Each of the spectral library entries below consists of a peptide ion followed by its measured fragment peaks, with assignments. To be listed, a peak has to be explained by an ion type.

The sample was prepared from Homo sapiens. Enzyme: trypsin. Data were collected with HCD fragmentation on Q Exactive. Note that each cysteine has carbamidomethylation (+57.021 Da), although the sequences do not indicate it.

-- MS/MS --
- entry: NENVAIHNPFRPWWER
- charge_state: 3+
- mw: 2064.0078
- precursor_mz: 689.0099
        m/z intensidade  atribuição
    175.119          20          y1
    216.097          21          a2
    226.082          14      b2-H2O
    227.066           7      b2-NH3
    244.092          40          b2
    251.149           6     int. IH
    252.108          15     int. HN
    285.156           6    int. NVA
    322.187           6    int. AIH
    341.107           6      b3-NH3
    358.134          21          b3
    457.203           8          b4
    587.300          18       y8 2+
    635.807           6   y9-NH3 2+
    644.320          24       y9 2+
    704.337           8  y10-NH3 2+
    712.850          62      y10 2+
    769.392          41      y11 2+
    773.369          17          y5
    796.395           6  y12-NH3 2+
    804.911         100      y12 2+
    854.445          35      y13 2+
    902.956           7  y14-NH3 2+
    903.456          12 y14-NH3 2+ 13C
    911.467          51      y14 2+
   1156.567          23      y8-NH3
   1270.612          11      y9-NH3
Reliability: high

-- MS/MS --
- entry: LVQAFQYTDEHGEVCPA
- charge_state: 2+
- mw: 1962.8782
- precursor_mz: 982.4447
        m/z intensidade  atribuição
    172.107          14  int. QA-CO
    185.164          51          a2
    187.107         100          y2
    200.102          28     int. QA
    213.159          31          b2
    228.133          17     int. VQ
    276.133          17     int. FQ
    299.170          15    int. VQA
    329.126          17      y3-H2O
    341.217          71          b3
    347.137          42          y3
    347.171          28    int. QAF
    412.254          35          b4
    768.310          16  y13-NH3 2+
    769.322          27          y7
   1114.440          21         y10
   1277.517          45         y11
   1405.571          27         y12
   1518.679          29         b13
   1552.632          29         y13
   1617.751          20         b14
   1623.677          25         y14
   1777.773          15         b15
Reliability: high

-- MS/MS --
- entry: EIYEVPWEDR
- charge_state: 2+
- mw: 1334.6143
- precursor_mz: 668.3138
        m/z intensidade  atribuição
    102.055           5          a1
    136.075          60      imm. Y
    159.091           3      imm. W
    175.118          24          y1
    197.128          11     int. VP
    201.123           3  int. EV-CO
    215.138          58          a2
    225.122           4      b2-H2O
    229.116           3     int. EV
    243.133          18          b2
    256.145           5  int. PW-CO
    265.117          12  int. YE-CO
    284.138           6     int. PW
    290.144          11          y2
    293.112          44     int. YE
    351.662           9       y5 2+
    388.185          13      b3-H2O
    392.180           4    int. YEV
    406.195           6          b3
    413.179           3    int. PWE
    419.187           3          y3
    517.227           3      b4-H2O
    528.206           2   int. PWED
    535.237           5          b4
    605.266           6          y4
    684.311           3      y5-H2O
    685.292           8      y5-NH3
    702.317         100          y5
    801.385          23          y6
    912.416           3      y7-H2O
    930.429          17          y7
   1093.490          31          y8
Reliability: high